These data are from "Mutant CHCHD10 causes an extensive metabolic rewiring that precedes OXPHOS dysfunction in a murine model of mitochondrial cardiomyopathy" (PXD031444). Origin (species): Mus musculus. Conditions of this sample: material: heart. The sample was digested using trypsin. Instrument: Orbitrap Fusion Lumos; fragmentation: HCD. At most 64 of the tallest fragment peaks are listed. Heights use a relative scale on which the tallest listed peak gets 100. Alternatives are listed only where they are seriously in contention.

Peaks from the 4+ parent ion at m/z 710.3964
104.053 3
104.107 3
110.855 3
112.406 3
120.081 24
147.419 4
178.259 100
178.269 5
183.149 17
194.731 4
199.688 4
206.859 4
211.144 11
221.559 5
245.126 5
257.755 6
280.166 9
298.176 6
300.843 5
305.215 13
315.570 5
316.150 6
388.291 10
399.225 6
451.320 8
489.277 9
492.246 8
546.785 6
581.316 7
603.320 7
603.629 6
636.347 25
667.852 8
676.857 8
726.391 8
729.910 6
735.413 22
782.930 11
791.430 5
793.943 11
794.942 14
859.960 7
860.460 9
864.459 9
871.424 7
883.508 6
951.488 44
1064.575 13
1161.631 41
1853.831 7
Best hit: FLNK(tmtpro)EDDSVVLIPLSEVFQVSR (90%)
Molecular formula: C123[13C]7H209N29[15N]2O39
Monoisotopic mass: 2837.5500 Da
Mass error: +2.3 ppm
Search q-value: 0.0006
Measured neutral mass: 2837.556 Da
Order taken from the database: F1-V9, Q19-R22
Assigned peaks: 951.49 is y8, 1161.63 is y10, 636.35 is y5, 120.08 is imm(F), 735.41 is y6, 183.15 is int. IP-CO, 305.22 is tag ion, 1064.58 is y9, 782.93 is b11²⁺, 211.14 is int. IP, 864.46 is y7, 489.28 is y4, 280.17 is int. PLS-H2O, 726.39 is b10²⁺, 676.86 is b9²⁺, 667.85 is b9-H2O²⁺, 581.32 is y10²⁺, 298.18 is int. PLS, 316.15 is int. SEV, 245.13 is y2-NH3